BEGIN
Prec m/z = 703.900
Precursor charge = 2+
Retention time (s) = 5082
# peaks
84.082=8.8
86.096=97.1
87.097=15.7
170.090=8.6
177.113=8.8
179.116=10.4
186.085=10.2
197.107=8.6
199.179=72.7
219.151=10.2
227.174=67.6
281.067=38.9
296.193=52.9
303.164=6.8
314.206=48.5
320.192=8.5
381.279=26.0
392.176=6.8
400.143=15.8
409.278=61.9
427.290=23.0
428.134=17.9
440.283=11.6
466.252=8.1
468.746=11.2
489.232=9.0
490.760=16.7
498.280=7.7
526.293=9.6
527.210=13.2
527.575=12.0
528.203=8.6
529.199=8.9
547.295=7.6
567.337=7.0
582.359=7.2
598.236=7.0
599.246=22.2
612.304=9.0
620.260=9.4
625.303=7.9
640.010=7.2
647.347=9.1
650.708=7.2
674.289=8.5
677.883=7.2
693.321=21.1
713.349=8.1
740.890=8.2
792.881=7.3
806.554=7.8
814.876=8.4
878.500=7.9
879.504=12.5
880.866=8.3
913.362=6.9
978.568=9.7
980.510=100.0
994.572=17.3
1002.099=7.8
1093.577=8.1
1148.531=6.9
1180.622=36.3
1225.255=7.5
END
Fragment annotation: 980.510 = y8, 490.760 = y8++, 1093.577 = y9, 547.295 = y9++, 1180.622 = y10, 647.347 = y11++, 227.174 = b2, 314.206 = b3, 427.290 = b4, 296.193 = b3-H2O, 409.278 = b4-H2O, 199.179 = a2, 489.232 = internal PYVE, 86.096 = imm L/I
Best match: LISIPYVEMTLK
Match confidence: 90%
Alternative assignments: -
Formula: C66H111N13O18S
Calculated monoisotopic mass: 1405.7891 Da
Cleavages seen: 4 of 11
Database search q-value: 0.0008
Neutral mass: 1405.785 Da
Order not fixed by the main ion series: P5-K12

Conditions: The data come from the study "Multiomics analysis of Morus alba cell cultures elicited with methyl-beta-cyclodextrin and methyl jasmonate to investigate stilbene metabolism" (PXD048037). The biological material was derived from Morus alba. Experimental condition: material: suspension culture cells; extract: total protein, phenol extraction, tryptic digest. Proteolysis: trypsin. For these measurements the instrument was 6550 iFunnel Q-TOF LC/MS and fragmentation was done by CID.